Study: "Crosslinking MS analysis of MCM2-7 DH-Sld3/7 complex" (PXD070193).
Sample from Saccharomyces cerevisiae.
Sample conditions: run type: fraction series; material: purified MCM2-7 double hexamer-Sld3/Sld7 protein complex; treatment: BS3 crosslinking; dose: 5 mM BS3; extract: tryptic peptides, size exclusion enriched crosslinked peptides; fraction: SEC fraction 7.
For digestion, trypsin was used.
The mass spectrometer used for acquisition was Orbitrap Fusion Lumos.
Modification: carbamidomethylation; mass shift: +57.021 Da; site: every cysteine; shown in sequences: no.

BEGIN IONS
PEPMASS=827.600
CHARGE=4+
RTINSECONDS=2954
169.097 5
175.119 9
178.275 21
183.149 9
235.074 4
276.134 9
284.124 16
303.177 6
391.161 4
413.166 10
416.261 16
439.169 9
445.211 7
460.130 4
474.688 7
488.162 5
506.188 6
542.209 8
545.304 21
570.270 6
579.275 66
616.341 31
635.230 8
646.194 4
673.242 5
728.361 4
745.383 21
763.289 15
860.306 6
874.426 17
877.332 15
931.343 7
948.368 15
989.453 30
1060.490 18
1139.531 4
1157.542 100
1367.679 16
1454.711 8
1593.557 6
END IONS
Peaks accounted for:
175.119  y1
303.177  y2
416.261  y3
545.304  y4
616.341  y5
745.383  y6
874.426  y7
989.453  y8
1060.490  y9
1157.542  y10
579.275  y10^2
1367.679  y12
1454.711  y13
276.134  b2
391.161  b3
506.188  b4
635.230  b5
763.289  b6
877.332  b7
948.368  b8
1593.557  b14
728.361  y6-17
1139.531  y10-18
570.270  y10-18^2
860.306  b7-17
931.343  b8-17
169.097  int. PA
235.074  int. M[Oxidation]S
284.124  int. PAD
413.166  int. PADE
445.211  int. IM[Oxidation]SP
460.130  int. DDND
488.162  int. QDDE
542.209  int. PADEE
Best hit: FQDDEQNAGEDDNDIM[Oxidation]SPLPADEEAELQR
Estimated probability: 99%
Theoretical neutral mass: 3306.3743 Da
Bond coverage: 20 of 28
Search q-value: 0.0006
Protein: DNA replication licensing factor MCM3 (MCM3, P24279)